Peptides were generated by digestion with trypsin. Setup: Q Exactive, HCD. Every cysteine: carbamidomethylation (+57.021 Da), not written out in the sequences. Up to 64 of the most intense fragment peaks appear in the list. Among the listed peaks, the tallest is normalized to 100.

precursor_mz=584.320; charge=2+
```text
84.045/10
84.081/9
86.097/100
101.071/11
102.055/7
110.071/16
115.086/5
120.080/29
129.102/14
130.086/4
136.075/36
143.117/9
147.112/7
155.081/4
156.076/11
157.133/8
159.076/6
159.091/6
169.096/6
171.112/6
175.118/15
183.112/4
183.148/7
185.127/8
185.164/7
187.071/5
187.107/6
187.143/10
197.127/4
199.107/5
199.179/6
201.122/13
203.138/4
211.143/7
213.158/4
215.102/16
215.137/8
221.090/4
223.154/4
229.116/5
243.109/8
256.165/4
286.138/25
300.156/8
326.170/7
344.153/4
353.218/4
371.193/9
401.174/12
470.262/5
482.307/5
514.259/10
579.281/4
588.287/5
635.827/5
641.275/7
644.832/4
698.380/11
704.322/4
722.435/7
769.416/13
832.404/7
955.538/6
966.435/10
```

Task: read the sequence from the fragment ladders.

Precursor neutral mass is 1166.625 Da (m/z 584.320, charge state 2+).

Series: y; read from: C-terminus; start: water plus a proton (19.018):
y1 156.076: +137.058 = H
y2 243.109: +87.033 = S
y3 344.153: +101.044 = T
y4 401.174: +57.021 = G
y5 514.259: +113.085 = L/I
y7 698.380: +184.121 = tentatively A + L/I, order unknown
y8 769.416: +71.036 = A
End of the y ladder to MH+: 398.22 = unidentified residues

In the b series, reading runs from the N-terminus and begins at a proton (1.007):
b2 215.102: +214.095 = tentatively D + V, order unknown
b3 286.138: +71.036 = A
b5 470.262: +184.124 = tentatively A + L/I, order unknown

The complement of y 769.416 lies 113.09 from b 286.138: L/I

These steps get as far as (214.095 Da)ALA(184.121 Da)LGTSH, leaving the gaps open. L = Leu or Ile.

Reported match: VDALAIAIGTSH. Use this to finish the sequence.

The gap of 214.095 is VD, calculated 214.095.
The gap of 184.121 is IA, calculated 184.121.
Whole peptide: calculated 1166.630 Da, measured 1166.625.

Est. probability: 99%
Identified fragments: 86.097 [immonium L/I], 286.138 [b3], 110.071 [immonium H], 215.102 [b2], 769.416 [y8], 401.174 [y4], 698.380 [y7], 156.076 [y1], 514.259 [y5], 371.193 [internal DALA], 243.109 [y2], 300.156 [internal DAL], 187.107 [a2], 470.262 [b5], 256.165 [internal ALA], 344.153 [y3]